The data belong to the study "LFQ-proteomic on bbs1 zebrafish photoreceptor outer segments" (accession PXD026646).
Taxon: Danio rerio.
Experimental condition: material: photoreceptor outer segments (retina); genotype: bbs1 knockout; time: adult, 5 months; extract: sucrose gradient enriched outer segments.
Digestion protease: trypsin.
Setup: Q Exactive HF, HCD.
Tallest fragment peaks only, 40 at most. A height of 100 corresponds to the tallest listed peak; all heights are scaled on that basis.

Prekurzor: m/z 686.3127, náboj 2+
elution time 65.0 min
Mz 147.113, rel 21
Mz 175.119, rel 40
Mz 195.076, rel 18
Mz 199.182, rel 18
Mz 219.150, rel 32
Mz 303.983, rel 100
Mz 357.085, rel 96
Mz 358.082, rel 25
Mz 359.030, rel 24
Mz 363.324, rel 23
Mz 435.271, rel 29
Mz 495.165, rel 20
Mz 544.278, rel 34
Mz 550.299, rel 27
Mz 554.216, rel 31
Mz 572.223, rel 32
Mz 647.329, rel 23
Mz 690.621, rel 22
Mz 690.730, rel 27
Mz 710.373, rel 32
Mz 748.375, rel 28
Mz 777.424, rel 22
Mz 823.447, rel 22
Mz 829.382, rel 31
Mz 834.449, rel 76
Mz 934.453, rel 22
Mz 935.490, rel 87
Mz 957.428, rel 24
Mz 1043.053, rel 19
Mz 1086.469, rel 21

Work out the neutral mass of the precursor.
(m/z − 1.00728) × 2 = 1370.611 Da.

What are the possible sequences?
- SDSM[Oxidation]TGNLDFLR - 99%

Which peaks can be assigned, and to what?
175.119: y1, 435.271: y3, 550.299: y4, 777.424: y6, 834.449: y7, 935.490: y8

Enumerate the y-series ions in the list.
y1, y3, y4, y6, y7 and y8.

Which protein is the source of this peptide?
Protein crumbs homolog 1 isoform X1 (crb1, A0AB32TEP1), residues 1072 to 1083.

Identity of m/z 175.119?
Ion y1 is the peak at m/z 175.119: the last residue (R), charge 1+.